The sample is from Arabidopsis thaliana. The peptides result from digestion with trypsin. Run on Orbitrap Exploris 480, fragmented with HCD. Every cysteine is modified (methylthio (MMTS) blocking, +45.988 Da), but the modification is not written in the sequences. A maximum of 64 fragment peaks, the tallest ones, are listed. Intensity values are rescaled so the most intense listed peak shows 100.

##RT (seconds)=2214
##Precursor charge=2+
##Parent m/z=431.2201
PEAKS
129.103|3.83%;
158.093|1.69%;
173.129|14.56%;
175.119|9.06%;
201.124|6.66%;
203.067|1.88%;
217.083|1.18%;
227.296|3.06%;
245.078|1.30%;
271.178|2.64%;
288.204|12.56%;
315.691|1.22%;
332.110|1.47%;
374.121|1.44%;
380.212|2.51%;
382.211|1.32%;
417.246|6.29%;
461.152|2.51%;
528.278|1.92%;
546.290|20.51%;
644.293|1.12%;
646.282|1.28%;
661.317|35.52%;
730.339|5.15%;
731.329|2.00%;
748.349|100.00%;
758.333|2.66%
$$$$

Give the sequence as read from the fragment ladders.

Taking the precursor at m/z 431.2201 with its charge of 2+, we get a neutral mass of 860.426 Da.

y series, reading in from the C-terminus, initial value water plus a proton (19.018):
y1 175.119: +156.101 = R
y2 288.204: +113.085 = L/I
y3 417.246: +129.042 = E
y4 546.290: +129.044 = E
y5 661.317: +115.027 = D
y6 748.349: +87.032 = S
The whole peptide (MH+) lies 113.08 above the last y ion, matching L/I

It matches ISDEELR, which is 860.424 Da by calculation. These steps cannot tell L from I.

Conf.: confident
Peak annotations: 158.09 y1-NH3; 173.13 a2; 175.12 y1; 201.12 b2; 203.07 internal-SD; 217.08 internal-DE-CO; 245.08 internal-DE; 271.18 y2-NH3; 288.20 y2; 332.11 internal-SDE; 374.12 internal-DEE; 417.25 y3; 461.15 internal-SDEE; 528.28 y4-H2O; 546.29 y4; 644.29 y5-NH3; 661.32 y5; 730.34 y6-H2O; 731.33 y6-NH3; 748.35 y6